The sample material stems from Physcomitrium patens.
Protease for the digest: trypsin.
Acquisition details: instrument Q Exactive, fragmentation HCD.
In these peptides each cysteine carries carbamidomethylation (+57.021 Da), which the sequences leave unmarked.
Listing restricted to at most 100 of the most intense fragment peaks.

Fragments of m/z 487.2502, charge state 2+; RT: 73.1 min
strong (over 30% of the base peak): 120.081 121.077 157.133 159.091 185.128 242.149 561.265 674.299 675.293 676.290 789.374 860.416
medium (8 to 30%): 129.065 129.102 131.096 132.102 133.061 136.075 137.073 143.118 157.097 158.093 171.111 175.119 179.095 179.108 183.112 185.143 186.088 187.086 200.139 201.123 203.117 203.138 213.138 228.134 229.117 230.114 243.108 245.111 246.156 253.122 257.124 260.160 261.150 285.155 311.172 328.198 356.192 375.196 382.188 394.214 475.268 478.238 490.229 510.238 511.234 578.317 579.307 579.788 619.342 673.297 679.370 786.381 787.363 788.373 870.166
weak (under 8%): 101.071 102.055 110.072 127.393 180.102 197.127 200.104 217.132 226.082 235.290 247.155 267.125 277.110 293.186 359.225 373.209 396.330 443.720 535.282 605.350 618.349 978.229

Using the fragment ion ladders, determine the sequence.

The precursor at m/z 487.2502, charge 2+, has a neutral mass of 972.486 Da.

y series, C-terminal end first, starting from the mass of water plus a proton (19.018):
y1 175.119: +156.101 = R
y2 246.156: +71.037 = A
y3 375.196: +129.040 = E
y4 490.229: +115.033 = D
y5 561.265: +71.036 = A
y6 676.290: +115.025 = D
y7 789.374: +113.084 = L/I
y8 860.416: +71.042 = A
What is left from the last y ion to MH+: 113.08 = L/I

Spectrum assigned to LAIDADEAR (calc. 972.488 Da). The masses do not tell L from I, so that choice is not read from the ladders.

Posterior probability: 0.99
What each peak is: 175.119 -> y1, 246.156 -> y2, 375.196 -> y3, 490.229 -> y4, 561.265 -> y5, 676.290 -> y6, 789.374 -> y7, 860.416 -> y8, 185.128 -> b2, 158.093 -> y1-17, 157.133 -> a2, 478.238 -> parent-18^2+, 102.055 -> imm(E)